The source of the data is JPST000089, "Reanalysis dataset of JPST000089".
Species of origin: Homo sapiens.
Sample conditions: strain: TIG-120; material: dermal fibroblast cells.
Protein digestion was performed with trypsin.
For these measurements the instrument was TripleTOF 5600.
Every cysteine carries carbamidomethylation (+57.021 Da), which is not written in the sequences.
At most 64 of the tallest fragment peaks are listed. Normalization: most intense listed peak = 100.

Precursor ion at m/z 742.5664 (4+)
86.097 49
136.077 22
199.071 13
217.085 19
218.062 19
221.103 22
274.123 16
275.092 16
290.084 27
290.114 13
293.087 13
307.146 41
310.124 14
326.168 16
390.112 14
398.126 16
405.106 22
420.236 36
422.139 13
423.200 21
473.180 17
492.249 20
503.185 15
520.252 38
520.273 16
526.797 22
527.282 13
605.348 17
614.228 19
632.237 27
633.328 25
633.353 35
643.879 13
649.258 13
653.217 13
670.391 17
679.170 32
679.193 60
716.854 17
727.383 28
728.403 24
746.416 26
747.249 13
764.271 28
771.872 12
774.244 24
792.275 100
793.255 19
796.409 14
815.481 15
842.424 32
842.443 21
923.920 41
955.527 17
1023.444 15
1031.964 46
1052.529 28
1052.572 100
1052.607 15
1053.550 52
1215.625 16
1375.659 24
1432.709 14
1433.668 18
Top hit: CEDCGGLLSEGDNQGCYPLDGHILCK 90%
Calculated mass: 2966.2303 Da
Precursor mass error: +2.1 ppm
Cleavages seen: 15 of 25
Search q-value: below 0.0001
Protein's organism: Homo sapiens
Residues the ladder does not order: C1-E2, C4-G6, S9-E10, G11-Q14, G21-I23, C25-K26
Ions assigned:
  86.10 imm L/I
  136.08 imm Y
  199.07 internal SE-H2O
  217.09 internal SE
  218.06 internal CG
  274.12 internal LC
  290.08 b2
  290.11 y2-NH3
  307.15 y2
  390.11 internal DCGG
  405.11 b3
  420.24 y3
  423.20 internal LDGH
  520.25 internal PLDGH
  679.17 b6
  716.85 y12²⁺
  727.38 y6
  764.27 a7
  771.87 y13-H2O²⁺
  774.24 b7-H2O
  792.28 b7
  842.42 y7
  923.92 y16²⁺
  955.53 y8
  1023.44 y18-NH3²⁺
  1031.96 y18²⁺
  1052.57 y9
  1215.63 y10
  1375.66 y11
  1432.71 y12